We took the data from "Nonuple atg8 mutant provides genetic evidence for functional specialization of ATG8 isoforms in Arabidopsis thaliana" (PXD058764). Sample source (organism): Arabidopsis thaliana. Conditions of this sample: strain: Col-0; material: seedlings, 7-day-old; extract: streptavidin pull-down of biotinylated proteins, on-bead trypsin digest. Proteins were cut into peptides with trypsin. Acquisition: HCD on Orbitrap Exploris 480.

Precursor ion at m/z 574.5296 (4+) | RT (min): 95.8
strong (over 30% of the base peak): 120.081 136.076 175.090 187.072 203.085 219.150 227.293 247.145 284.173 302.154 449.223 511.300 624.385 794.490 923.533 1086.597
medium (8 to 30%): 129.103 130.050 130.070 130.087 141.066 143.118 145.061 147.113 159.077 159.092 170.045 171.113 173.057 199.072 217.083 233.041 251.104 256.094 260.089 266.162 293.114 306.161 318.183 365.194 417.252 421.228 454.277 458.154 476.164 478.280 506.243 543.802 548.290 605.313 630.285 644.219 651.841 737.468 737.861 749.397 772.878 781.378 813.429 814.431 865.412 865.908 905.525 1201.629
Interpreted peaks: 120.081 is imm. F, 129.103 is y1-H2O, 130.087 is y1-NH3, 136.076 is imm. Y, 143.118 is int(AV-CO), 145.061 is int(SG), 147.113 is y1, 159.077 is int(GE-CO), 171.113 is int(AV), 173.057 is int(GD), 175.090 is a2, 187.072 is int(GE), 199.072 is int(ES-H2O), 203.085 is b2, 217.083 is int(ES), 219.150 is int(VF-CO), 247.145 is int(VF), 260.089 is int(SGD), 266.162 is y2-H2O, 284.173 is y2, 293.114 is int(YE), 302.154 is b3, 318.183 is int(AVF), 365.194 is int(GGLH), 417.252 is int(AVFV), 421.228 is a4, 449.223 is b4, 454.277 is y4, 511.300 is y5, 543.802 is y10(2+), 548.290 is b5, 605.313 is b6, 624.385 is y6, 651.841 is y12(2+), 737.468 is y7, 737.861 is y14(2+), 781.378 is y15(2+), 794.490 is y8, 865.412 is y17-H2O(2+), 865.908 is y17-H2O(2+)+i, 905.525 is y9-H2O, 923.533 is y9, 1086.597 is y10, 1201.629 is y11
Peptide call: MAVFVGESGDTDYEGLLGGLHK, probability 99%
Elemental formula: C101H155N25O34S; Calculated mass: 2294.0889 Da; Precursor mass error: +0.2 ppm; Intensity explained: 84%; Bonds covered: 18 of 21